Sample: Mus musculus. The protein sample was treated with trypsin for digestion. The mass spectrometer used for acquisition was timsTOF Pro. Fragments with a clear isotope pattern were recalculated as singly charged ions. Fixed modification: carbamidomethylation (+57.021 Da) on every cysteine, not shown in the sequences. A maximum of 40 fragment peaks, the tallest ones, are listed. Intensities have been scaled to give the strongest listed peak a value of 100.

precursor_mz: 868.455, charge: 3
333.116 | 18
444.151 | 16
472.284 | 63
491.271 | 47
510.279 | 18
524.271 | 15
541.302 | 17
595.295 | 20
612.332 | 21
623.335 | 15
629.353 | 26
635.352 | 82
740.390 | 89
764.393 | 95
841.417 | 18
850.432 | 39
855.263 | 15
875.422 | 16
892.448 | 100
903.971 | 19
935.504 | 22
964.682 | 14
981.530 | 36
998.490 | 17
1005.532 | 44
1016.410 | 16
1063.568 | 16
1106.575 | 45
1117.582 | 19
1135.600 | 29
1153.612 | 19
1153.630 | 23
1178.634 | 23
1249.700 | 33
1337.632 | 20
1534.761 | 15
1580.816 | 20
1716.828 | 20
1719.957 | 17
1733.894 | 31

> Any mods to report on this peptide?
None to report.

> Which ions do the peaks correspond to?
472.284 -> y4; 635.352 -> y5; 764.393 -> y6; 892.448 -> y7; 1005.532 -> y8; 1106.575 -> y9; 1337.632 -> y11; 541.302 -> b5; 612.332 -> b6; 740.390 -> b7; 981.530 -> b9; 1153.630 -> b11; 875.422 -> y7-17; 1534.761 -> y13-17; 524.271 -> b5-17; 595.295 -> b6-17; 850.432 -> b8-18; 1135.600 -> b11-18; 1580.816 -> b15-18

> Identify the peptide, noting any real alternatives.
QLDALAQQIATLCATLQEYPSIR, 99%

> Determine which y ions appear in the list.
y4, y5, y6, y7, y8, y9 and y11.

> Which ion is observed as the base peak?
m/z 892.448 is due to y7, that is, the last 7 residues (QEYPSIR), charge 1+.

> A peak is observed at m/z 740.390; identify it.
That's b7 at m/z 740.390, in other words the first 7 residues (QLDALAQ), charge 1+.

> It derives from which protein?
Syntaxin-binding protein 2 (Stxbp2, Q64324), residues 168 to 190.